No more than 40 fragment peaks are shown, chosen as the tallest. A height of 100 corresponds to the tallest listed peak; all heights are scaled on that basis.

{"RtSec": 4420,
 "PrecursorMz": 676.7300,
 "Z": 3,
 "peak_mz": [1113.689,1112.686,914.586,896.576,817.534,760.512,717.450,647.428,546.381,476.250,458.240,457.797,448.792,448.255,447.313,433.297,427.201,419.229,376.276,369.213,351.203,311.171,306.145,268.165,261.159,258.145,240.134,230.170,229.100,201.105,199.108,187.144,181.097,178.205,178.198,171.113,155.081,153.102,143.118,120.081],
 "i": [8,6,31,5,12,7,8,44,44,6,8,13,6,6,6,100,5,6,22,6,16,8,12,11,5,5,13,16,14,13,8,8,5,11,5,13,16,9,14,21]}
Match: GISAFLVPMPTPGLTLGK[TMT6plex]
Estimated confidence: confident
Molecular formula: C92[13C]4H159N20[15N]O24S | Mass error: -0.5 ppm | Share of listed intensity explained: 91% | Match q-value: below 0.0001 | From protein: Short-chain specific acyl-CoA dehydrogenase, mitochondrial (Acads, Q07417) | Location: 209-226 | Observed mass: 2027.168 Da | Stretches of unproven order: G1-I2, A4-F5, L6-M9, P10-T11
Ions assigned:
120.081 → imm. F
143.118 → a2
153.102 → b2-H2O
155.081 → internal PG
171.113 → b2
181.097 → internal PT-H2O
199.108 → internal PT
201.105 → internal PM-CO
229.100 → internal PM
230.170 → whole tag
240.134 → b3-H2O
258.145 → b3
261.159 → internal FL
268.165 → internal PGL
306.145 → internal SAF
311.171 → b4-H2O
369.213 → internal TPGL
376.276 → y1
419.229 → internal ISAF
427.201 → internal PMPT
433.297 → y2
448.255 → a5
448.792 → y7-H2O++
457.797 → y7++
458.240 → b5-H2O
476.250 → b5
546.381 → y3
647.428 → y4
760.512 → y5
817.534 → y6
896.576 → y7-H2O
914.586 → y7
1112.686 → y9
1113.689 → y9 M+1

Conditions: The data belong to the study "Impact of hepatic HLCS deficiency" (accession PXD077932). organism=Mus musculus. Sample conditions: run type: fraction series; material: liver; genotype: Hlcs floxed; time: 24 h fasted; tmt mix: eGFP-injected control and iCre-injected Hlcs liver knockout; fraction: 12. Digestion enzyme: trypsin. Recorded with HCD fragmentation (instrument: Orbitrap Fusion Lumos).